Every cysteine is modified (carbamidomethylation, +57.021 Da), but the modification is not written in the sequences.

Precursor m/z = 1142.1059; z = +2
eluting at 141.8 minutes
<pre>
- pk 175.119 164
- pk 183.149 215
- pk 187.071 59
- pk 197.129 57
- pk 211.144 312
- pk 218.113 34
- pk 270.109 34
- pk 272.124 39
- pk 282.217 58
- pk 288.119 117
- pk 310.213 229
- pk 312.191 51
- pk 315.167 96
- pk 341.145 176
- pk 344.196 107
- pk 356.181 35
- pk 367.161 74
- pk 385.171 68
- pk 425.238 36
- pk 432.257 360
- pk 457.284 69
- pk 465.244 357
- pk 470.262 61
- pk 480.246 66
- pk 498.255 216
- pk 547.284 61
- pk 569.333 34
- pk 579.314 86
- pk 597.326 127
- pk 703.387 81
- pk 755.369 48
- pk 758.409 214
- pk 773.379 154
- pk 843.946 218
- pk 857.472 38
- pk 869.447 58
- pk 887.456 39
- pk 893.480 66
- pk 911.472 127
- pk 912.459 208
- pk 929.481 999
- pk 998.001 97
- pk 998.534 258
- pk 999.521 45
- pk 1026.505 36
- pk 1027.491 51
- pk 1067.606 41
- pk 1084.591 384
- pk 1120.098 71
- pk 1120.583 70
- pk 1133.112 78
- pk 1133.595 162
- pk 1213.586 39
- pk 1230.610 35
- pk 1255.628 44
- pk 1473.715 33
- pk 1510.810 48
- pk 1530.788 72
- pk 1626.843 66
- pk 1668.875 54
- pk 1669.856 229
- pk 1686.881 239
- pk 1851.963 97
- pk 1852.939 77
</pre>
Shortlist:
#1 DATPIVPVFISVDPERDSVAR | 99%
Explained intensity: 70%
Peak assignments:
* 175.119 = y1
* 432.257 = y4
* 547.284 = y5
* 703.387 = y6
* 929.481 = y8
* 1230.610 = y11
* 1686.881 = y15
* 843.946 = y15++
* 893.480 = y16++
* 1084.591 = y20++
* 187.071 = b2
* 288.119 = b3
* 385.171 = b4
* 498.255 = b5
* 597.326 = b6
* 1851.963 = b17
* 911.472 = y8-H2O
* 912.459 = y8-NH3
* 1026.505 = y9-H2O
* 1027.491 = y9-NH3
* 1213.586 = y11-NH3
* 1668.875 = y15-H2O
* 1669.856 = y15-NH3
* 270.109 = b3-H2O
* 367.161 = b4-H2O
* 480.246 = b5-H2O
* 579.314 = b6-H2O
* 470.262 = a5
* 569.333 = a6
* 1133.595 = parent-NH3++
* 183.149 = int(PI-CO)
* 197.129 = int(VP)
* 211.144 = int(PI)
* 310.213 = int(PIV)
* 312.191 = int(TPI)
* 344.196 = int(PVF)
* 457.284 = int(PVFI)

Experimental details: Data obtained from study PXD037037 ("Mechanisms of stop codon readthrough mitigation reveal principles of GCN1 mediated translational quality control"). The study covers Caenorhabditis elegans and Homo sapiens. Digestion was done with trypsin. Instrument: Q Exactive HF (fragmentation by HCD).